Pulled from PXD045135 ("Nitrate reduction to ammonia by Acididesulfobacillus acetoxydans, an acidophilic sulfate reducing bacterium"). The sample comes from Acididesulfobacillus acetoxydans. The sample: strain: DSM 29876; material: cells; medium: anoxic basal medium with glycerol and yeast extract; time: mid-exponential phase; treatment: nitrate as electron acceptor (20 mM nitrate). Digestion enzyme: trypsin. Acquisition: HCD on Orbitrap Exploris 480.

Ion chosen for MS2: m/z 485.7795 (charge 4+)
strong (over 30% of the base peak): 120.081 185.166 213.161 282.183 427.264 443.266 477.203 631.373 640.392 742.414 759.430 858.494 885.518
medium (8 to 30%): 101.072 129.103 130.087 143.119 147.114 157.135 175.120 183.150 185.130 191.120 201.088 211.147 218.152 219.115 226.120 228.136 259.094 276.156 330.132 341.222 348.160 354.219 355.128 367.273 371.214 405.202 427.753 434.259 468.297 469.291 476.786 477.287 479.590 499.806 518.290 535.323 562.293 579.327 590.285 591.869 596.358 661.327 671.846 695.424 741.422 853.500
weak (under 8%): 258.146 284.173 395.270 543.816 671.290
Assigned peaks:
101.07  imm. Q
120.08  imm. F
129.10  y1-H2O
130.09  y1-NH3
147.11  y1
157.14  internal IA-CO
183.15  internal PL-CO
185.13  internal IA
191.12  a2
201.09  internal AE
211.15  internal PL
218.15  y2
219.12  b2
226.12  internal PQ
258.15  y5-NH3(2+)
259.09  internal EE
282.18  internal IAP
330.13  internal AEE
348.16  b3
354.22  internal PQK
395.27  internal IAPL
427.26  y12(3+)
434.26  y8-H2O(2+)
443.27  y8(2+)
477.20  b4
499.81  y9(2+)
535.32  y10(2+)
562.29  a5
590.29  b5
591.87  y11(2+)
640.39  y12(2+)
661.33  b6
885.52  y8
ID: FAEEIAPLAIPQKKGEAK
Confidence in the match: 99%
Mods: none | Chemical formula: C89H146N22O26 | Monoisotopic mass: 1939.0779 Da | Mass error: +5.7 ppm | Intensity explained: 54% | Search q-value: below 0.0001 | Protein's organism: Acididesulfobacillus acetoxydans
Apparently also in the isolation window: IVQLLEEK, charge 2, m/z 486.30; its peaks: b2 213.16, y2 276.16, b3 341.22, y3 405.20, y4 518.29, y5 631.37, y6 759.43, y7 858.49